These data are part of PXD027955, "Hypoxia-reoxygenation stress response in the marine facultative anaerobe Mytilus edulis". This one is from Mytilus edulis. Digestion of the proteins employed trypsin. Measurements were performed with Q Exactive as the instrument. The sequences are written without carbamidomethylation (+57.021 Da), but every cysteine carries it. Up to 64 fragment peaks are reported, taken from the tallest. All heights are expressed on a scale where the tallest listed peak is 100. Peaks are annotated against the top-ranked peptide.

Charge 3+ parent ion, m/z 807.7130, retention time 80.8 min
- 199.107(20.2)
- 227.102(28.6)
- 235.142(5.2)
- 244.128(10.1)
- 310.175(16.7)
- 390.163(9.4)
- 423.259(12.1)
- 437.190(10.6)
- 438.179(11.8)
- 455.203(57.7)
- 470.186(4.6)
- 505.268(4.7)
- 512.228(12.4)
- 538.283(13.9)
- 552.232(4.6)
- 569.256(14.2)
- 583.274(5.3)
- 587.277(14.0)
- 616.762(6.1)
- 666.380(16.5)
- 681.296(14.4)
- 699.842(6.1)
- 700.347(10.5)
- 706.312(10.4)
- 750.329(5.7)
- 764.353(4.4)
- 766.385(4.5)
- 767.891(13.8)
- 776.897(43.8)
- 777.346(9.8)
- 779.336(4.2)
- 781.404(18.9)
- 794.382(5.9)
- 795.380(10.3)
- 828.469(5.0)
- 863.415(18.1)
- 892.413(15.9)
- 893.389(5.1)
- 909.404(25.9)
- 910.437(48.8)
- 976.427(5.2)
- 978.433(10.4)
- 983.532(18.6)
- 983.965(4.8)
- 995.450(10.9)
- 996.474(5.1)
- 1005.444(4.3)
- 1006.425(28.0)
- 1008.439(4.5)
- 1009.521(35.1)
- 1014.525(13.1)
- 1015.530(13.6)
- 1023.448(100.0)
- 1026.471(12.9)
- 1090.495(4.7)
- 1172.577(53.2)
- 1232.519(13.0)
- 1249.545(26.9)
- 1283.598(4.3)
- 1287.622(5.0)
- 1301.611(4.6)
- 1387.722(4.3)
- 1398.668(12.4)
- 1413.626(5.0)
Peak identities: [(1023.448, "b8+"), (455.203, "b3+"), (1172.577, "y9+"), (910.437, "y7+"), (1009.521, "y8+"), (227.102, "int PE"), (1006.425, "b8-NH3+"), (1249.545, "b10+"), (909.404, "b7+"), (199.107, "int PE-CO"), (781.404, "y6+"), (310.175, "y2+"), (666.380, "y5+"), (681.296, "b5+"), (569.256, "int PEIDN"), (538.283, "y4+"), (1232.519, "b10-NH3+"), (1398.668, "y11+"), (512.228, "b8++"), (423.259, "y3+"), (995.450, "a8+"), (437.190, "b3-H2O+"), (244.128, "int DK"), (390.163, "int PEY"), (616.762, "b10-NH3++"), (699.842, "y11++"), (794.382, "b6+"), (983.965, "y16++"), (505.268, "y8++"), (1301.611, "y10+"), (766.385, "a6+"), (1005.444, "b8-H2O+"), (1283.598, "y10-H2O+")]
Top candidate: W[Dioxidation]VHPEIDNPEYVEDKDLYK
Confidence: 0.85
Modifications: dioxidation on W1
Explained intensity: 68%
Cleavages seen: 14 of 18
Protein: Calreticulin (MEDL_18512, A0A8S3R7D4)